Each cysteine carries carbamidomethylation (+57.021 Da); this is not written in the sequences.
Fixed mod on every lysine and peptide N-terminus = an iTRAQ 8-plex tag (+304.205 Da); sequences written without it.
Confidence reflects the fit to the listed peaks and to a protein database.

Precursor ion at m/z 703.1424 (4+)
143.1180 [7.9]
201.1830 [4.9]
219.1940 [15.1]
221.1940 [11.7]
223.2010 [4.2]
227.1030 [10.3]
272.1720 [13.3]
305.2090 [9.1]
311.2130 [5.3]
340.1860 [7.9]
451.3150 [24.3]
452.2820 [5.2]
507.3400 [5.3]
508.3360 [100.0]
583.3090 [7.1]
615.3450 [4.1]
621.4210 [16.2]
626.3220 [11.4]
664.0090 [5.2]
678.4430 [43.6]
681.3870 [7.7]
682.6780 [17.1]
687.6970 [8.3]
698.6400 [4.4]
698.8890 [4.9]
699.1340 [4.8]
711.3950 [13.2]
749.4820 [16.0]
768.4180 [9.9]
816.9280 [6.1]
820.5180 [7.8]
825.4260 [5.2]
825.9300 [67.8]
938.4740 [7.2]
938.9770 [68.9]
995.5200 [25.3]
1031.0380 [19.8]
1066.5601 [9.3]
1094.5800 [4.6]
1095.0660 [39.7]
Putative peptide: FYSGETKNDPELAAGLGK (0.99)
Modified residues: only the fixed ones
Molecular formula: C105[13C]21H201N30[15N]3O38
Precursor error: -0.7 ppm
Measured neutral mass: 2808.540 Da
Stretches of unproven order: S3-K7, P10-E11
Fragment assignments: 227.1030 -> int(PE); 305.2090 -> cleaved tag; 311.2130 -> y(3)++; 340.1860 -> int(PEL); 451.3150 -> y(1); 452.2820 -> b(1); 508.3360 -> y(2); 615.3450 -> b(2); 621.4210 -> y(3); 678.4430 -> y(4); 698.6400 -> precursor-H2O++++; 698.8890 -> precursor-NH3++++; 699.1340 -> precursor-NH3++++ M+1; 711.3950 -> b(7)++; 749.4820 -> y(5); 768.4180 -> b(8)++; 816.9280 -> b(9)-H2O++; 820.5180 -> y(6); 825.9300 -> b(9)++; 938.9770 -> b(11)++; 995.5200 -> b(12)++; 1031.0380 -> b(13)++; 1066.5601 -> b(14)++; 1095.0660 -> b(15)++

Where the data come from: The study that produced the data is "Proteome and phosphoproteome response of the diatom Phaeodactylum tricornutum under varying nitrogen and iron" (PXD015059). The analysed material came from Phaeodactylum tricornutum. Sample details: material: cells. Proteins were digested with trypsin. MS/MS acquired on LTQ Orbitrap Velos.